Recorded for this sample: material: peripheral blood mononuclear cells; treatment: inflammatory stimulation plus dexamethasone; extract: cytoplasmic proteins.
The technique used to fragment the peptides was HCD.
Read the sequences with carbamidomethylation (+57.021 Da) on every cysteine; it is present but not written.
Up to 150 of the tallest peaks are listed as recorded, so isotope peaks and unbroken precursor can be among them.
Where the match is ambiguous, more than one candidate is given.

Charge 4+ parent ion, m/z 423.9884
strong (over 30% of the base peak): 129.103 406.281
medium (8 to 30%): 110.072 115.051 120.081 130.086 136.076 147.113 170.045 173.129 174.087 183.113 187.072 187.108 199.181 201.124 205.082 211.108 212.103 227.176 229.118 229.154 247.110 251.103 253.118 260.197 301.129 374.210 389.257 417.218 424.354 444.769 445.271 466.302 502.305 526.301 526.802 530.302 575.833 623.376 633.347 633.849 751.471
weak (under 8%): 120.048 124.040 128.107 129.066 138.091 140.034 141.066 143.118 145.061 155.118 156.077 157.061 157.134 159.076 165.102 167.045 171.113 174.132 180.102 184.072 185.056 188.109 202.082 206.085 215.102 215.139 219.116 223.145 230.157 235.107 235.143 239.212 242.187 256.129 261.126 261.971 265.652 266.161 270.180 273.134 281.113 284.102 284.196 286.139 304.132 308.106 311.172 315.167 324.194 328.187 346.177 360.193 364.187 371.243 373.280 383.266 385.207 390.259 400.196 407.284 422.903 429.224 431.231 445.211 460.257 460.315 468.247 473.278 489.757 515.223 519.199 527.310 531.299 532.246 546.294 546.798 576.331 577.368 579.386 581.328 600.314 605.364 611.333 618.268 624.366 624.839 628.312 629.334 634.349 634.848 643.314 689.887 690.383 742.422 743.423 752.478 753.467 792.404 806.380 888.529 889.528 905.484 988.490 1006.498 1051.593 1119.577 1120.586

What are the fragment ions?
y1 147.113, y2 260.197, y3 373.280, y4 460.315, y5 623.376, y6 751.471, y7 888.529, y7^2+ 444.769, y8 1051.593, y8^2+ 526.301, y9^2+ 575.833, y10^2+ 633.347, y11^2+ 689.887, b2 202.082, b3 315.167, y1-H2O 129.103, y1-NH3 130.086, y2-H2O 242.187, y5-H2O 605.364, y10-NH3^2+ 624.839, b2-H2O 184.072, b2-NH3 185.056, a2 174.087, IDV internal 328.187, YSL-H2O internal 346.177, YSL internal 364.187, VYH internal 400.196, YHK internal 429.224, DVYH internal 515.223, imm H 110.072, imm Y 136.076, y7^2+ iso1 445.271, y8^2+ iso1 526.802, y9^2+ iso1 576.331, y10^2+ iso1 633.849, y10^2+ iso2 634.349, y10^2+ iso3 634.848, y11^2+ iso1 690.383, y6 iso1 752.478, y7 iso1 889.528

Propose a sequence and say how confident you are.
NSIIDVYHKYSLIK (prob. 0.99)

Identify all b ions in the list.
b2 and b3.

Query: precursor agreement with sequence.
From the calculated m/z, 423.9884, an error of -0.1 ppm follows.